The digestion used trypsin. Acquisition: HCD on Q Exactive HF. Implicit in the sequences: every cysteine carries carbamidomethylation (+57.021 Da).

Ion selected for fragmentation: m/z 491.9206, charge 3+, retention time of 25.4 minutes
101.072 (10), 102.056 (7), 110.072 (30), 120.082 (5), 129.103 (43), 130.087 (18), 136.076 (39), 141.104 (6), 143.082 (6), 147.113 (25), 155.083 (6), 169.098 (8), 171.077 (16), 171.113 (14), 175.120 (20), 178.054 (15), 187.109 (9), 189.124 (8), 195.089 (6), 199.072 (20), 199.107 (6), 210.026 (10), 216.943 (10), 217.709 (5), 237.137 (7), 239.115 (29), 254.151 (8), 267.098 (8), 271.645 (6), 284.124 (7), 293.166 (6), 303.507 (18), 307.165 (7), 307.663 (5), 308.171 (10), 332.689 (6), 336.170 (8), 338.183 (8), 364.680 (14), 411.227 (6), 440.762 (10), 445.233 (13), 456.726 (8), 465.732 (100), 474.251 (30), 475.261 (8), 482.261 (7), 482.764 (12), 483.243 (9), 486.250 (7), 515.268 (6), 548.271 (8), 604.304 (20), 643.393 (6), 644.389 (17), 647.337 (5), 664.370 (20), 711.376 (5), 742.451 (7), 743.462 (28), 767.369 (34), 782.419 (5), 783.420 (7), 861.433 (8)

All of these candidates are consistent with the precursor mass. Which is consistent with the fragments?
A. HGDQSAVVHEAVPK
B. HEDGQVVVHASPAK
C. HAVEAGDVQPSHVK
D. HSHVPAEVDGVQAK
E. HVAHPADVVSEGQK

The answer is E. Per candidate, the matched b and y ions number 2 for A, 2 for B, 2 for C, 1 for D and 11 for E.

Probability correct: 99%
Peaks accounted for: y1 (147.11), y5 (548.27), y6 (647.34), y8 (861.43), y10 2+ (515.27), b2 (237.14), b3 (308.17), b4 (445.23), b5 2+ (271.65), b6 2+ (307.17), b7 2+ (364.68), y1-H2O (129.10), y1-NH3 (130.09), parent-NH3 3+ (486.25), immonium Q (101.07), immonium E (102.06), immonium H (110.07)